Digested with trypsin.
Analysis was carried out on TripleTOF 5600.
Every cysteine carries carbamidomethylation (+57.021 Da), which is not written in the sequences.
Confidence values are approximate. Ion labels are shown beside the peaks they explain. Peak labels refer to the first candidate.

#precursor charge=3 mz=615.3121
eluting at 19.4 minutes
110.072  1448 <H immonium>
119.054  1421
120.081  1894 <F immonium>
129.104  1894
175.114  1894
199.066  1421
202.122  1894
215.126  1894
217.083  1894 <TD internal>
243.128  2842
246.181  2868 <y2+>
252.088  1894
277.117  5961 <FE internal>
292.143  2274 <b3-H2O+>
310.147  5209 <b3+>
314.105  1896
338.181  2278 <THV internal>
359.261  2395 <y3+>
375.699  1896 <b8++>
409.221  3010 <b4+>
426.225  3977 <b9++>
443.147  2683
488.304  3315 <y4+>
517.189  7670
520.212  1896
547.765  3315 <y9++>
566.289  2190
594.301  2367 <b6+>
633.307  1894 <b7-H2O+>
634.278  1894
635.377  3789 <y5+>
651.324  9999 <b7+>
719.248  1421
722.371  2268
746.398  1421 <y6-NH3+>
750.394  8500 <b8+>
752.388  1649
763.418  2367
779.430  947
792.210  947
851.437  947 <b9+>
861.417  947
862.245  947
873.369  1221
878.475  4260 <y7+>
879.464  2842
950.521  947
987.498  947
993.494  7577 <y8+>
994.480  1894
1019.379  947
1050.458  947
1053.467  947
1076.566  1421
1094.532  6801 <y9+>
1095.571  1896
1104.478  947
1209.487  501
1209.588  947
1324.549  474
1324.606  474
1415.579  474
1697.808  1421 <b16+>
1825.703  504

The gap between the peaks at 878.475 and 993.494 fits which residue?
The residue matching the gap of 115.019 is aspartate (D), residue mass 115.027.

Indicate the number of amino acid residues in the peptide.
Length: 17 residues.

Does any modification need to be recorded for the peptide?
Negative.

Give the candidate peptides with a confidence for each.
* ATHVNAGVTDDQFEIVK (prob. 0.99)

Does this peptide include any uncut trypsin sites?
No site was missed.